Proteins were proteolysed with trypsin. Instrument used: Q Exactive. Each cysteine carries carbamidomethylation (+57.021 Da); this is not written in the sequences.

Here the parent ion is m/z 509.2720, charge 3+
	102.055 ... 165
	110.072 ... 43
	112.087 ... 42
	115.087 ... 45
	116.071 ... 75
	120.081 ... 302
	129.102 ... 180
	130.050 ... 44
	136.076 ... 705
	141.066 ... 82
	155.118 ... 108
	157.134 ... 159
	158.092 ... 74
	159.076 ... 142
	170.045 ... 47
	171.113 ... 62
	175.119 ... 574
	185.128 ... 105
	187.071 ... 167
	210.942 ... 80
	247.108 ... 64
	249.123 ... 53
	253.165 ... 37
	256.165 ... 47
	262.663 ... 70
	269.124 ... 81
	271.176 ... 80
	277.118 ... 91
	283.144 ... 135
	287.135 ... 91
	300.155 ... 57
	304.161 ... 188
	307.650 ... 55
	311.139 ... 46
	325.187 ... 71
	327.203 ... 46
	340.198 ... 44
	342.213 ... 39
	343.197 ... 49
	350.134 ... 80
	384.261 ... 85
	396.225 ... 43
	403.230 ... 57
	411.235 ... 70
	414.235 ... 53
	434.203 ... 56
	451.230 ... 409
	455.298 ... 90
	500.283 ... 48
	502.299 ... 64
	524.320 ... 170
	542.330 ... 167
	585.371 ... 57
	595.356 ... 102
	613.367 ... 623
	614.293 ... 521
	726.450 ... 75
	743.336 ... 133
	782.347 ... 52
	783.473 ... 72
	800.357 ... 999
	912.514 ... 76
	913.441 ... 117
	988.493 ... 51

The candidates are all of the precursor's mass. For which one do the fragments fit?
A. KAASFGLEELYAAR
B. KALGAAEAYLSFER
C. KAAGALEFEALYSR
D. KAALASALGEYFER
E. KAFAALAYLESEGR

D, sequence KAALASALGEYFER.

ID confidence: confident
Peak annotations: 175.119 [y1], 304.161 [y2], 451.230 [y3], 614.293 [y4], 307.650 [y4^2], 743.336 [y5], 800.357 [y6], 913.441 [y7], 271.176 [b3], 384.261 [b4], 455.298 [b5], 542.330 [b6], 613.367 [b7], 726.450 [b8], 783.473 [b9], 912.514 [b10], 158.092 [y1-NH3], 287.135 [y2-NH3], 434.203 [y3-NH3], 782.347 [y6-H2O], 253.165 [b3-H2O], 524.320 [b6-H2O], 262.663 [b6-H2O^2], 595.356 [b7-H2O], 585.371 [a7], 141.066 [int. AS-H2O], 157.134 [int. AL-CO], 159.076 [int. AS], 171.113 [int. LG], 185.128 [int. AL], 187.071 [int. GE], 249.123 [int. FE-CO], 256.165 [int. AAL], 277.118 [int. FE], 283.144 [int. YF-CO], 300.155 [int. LGE], 311.139 [int. YF], 327.203 [int. AALA], 343.197 [int. ALAS], 350.134 [int. GEY], 102.055 [E immonium], 112.087 [R-NH3 immonium], 120.081 [F immonium], 136.076 [Y immonium]